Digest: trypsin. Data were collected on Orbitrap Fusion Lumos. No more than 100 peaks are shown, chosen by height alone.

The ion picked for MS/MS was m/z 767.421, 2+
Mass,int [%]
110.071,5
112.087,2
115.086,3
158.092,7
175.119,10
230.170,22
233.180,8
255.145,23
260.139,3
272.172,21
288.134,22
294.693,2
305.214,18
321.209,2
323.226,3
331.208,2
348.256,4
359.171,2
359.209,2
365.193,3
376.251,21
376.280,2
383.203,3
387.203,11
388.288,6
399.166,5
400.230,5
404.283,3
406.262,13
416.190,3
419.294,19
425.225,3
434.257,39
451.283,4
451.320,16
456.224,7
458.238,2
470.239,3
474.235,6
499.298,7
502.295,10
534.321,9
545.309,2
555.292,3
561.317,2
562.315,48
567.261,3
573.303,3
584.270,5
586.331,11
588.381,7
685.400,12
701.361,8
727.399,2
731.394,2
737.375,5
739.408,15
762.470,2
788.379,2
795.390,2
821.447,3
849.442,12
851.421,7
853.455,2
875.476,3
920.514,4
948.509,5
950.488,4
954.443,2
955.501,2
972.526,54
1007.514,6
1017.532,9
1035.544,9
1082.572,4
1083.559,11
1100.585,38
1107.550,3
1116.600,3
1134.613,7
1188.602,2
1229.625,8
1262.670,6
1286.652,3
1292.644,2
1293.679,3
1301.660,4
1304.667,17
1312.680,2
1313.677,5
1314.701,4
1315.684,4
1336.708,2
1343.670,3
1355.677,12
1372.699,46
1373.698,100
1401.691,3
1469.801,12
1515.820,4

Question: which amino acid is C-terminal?
That is arginine (R).

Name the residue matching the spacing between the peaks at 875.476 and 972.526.
The difference is 97.050, which corresponds to proline (P), residue mass 97.053.

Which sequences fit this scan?
1) [TMTpro]-EQPW[Trp->Kynurenin]VSVQPR, probable, 90%

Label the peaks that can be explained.
972.526 -> y8, 562.315 -> b2, 434.257 -> b1, 1100.585 -> y9, 255.145 -> y2-NH3, 272.172 -> y2, 305.214 -> cleaved tag, 406.262 -> a1, 685.400 -> y6, 849.442 -> b4, 1083.559 -> y9-NH3, 387.203 -> internal PW[Trp->Kynurenin]V, 586.331 -> y5, 175.119 -> y1, 534.321 -> a2, 1017.532 -> b6-H2O, 1035.544 -> b6, 701.361 -> internal PW[Trp->Kynurenin]VSVQ, 158.092 -> y1-NH3, 1134.613 -> b7, 499.298 -> y4, 474.235 -> internal PW[Trp->Kynurenin]VS, 1262.670 -> b8, 948.509 -> b5, 400.230 -> y3, 1082.572 -> y9-H2O, 920.514 -> a5, 573.303 -> internal PW[Trp->Kynurenin]VSV, 821.447 -> a4, 1116.600 -> b7-H2O, 383.203 -> y3-NH3, 875.476 -> y7, 416.190 -> internal QPW[Trp->Kynurenin], 112.087 -> imm R-NH3, 955.501 -> y8-NH3